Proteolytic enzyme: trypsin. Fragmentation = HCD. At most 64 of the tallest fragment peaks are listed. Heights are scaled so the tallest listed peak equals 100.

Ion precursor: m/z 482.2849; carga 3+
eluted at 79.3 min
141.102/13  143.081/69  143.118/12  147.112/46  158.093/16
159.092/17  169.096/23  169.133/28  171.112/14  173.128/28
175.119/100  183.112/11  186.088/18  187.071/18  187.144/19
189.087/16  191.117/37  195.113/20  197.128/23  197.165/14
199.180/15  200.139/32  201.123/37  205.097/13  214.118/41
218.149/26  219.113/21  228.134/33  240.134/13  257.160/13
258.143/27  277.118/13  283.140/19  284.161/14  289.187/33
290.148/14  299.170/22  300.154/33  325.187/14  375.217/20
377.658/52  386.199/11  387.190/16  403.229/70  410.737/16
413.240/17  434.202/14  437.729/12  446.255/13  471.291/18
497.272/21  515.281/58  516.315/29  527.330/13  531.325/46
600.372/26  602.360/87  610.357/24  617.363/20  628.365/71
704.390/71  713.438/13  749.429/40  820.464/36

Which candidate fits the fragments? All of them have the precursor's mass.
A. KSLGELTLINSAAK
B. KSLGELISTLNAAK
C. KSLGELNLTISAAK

Answer: B, KSLGELISTLNAAK. b and y ions with a match: 6 for A, 10 for B and 6 for C.

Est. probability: 0.99
Fragment annotation:
147.112 → y1
200.139 → y2-H2O
201.123 → y2-NH3
218.149 → y2
258.143 → b5^2
289.187 → y3
299.170 → int. LNA
300.154 → int. LGE
386.199 → y4-NH3
387.190 → int. SLGE
403.229 → y4
413.240 → int. LGEL
497.272 → b5-H2O
515.281 → b5
516.315 → y5
600.372 → a6
610.357 → b6-H2O
617.363 → y6
628.365 → b6
704.390 → y7